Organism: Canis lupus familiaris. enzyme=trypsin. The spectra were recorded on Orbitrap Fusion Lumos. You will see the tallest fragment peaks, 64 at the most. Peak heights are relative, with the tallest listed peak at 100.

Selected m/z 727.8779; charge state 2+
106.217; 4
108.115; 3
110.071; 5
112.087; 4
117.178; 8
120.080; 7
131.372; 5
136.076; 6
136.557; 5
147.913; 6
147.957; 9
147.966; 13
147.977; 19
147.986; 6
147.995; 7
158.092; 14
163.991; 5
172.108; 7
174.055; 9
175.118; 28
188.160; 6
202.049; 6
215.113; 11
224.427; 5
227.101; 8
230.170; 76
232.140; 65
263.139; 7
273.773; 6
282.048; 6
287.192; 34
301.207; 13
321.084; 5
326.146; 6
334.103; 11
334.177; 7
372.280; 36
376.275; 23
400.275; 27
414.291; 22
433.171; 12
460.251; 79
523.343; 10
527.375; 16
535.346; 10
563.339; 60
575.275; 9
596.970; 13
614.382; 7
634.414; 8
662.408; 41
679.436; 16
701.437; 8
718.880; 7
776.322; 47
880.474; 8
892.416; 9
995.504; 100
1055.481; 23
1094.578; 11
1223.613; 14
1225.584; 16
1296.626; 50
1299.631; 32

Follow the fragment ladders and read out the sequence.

At charge 2+, a precursor m/z of 727.8779 gives a neutral mass of 1453.741 Da.

y ions, from the C-terminus, starting at water plus a proton (19.018):
y1 175.118: +156.100 = R
y2 232.140: +57.022 = G
y4 460.251: +228.111 = perhaps D + L/I, or E + V, or M + P (order unknown)
y5 575.275: +115.024 = D
y 892.416: +317.141 = an unresolved gap
y 1055.481: +163.065 = Y
The last y ion falls 399.27 short of MH+, which corresponds to perhaps A + V, or G + L/I, after taking off the terminal +229.16 (order unknown)

b fragments, read from the N-terminus, starting with one proton (1.007):
b1 287.192: +286.185 = G with the terminal +229.16
b2 400.275: +113.083 = L/I
b3 563.339: +163.064 = Y
b4 662.408: +99.069 = V
b 880.474: +218.066 = perhaps A + M(+15.99), or M + S (order unknown)
b 995.504: +115.030 = D
b 1094.578: +99.074 = V
b 1223.613: +129.035 = E
From the last b ion up to MH+ less water: 213.12 = perhaps G + R, or N + V (order unknown)

Result: (tmt)-GLYV<218.066>DVEGR, incomplete where a mass is shown. L stands for leucine or isoleucine, which have the same mass.

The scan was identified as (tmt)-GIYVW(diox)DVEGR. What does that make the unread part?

218.066 = W(diox) (calculated 218.069)
Whole peptide: calculated 1453.740 Da, measured 1453.741.

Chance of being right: 0.90
Labelled peaks: 112.09 imm R-NH3, 136.08 imm Y, 158.09 y1-NH3, 175.12 y1, 215.11 y2-NH3, 230.17 tag ion, 232.14 y2, 263.14 internal YV, 287.19 b1, 334.10 internal W(diox)D, 372.28 a2, 400.28 b2, 433.17 internal VW(diox)D, 460.25 y4, 535.35 a3, 563.34 b3, 575.28 y5, 634.41 a4, 662.41 b4, 776.32 y6-NH3, 880.47 b5, 892.42 y7, 995.50 b6, 1055.48 y8, 1094.58 b7, 1223.61 b8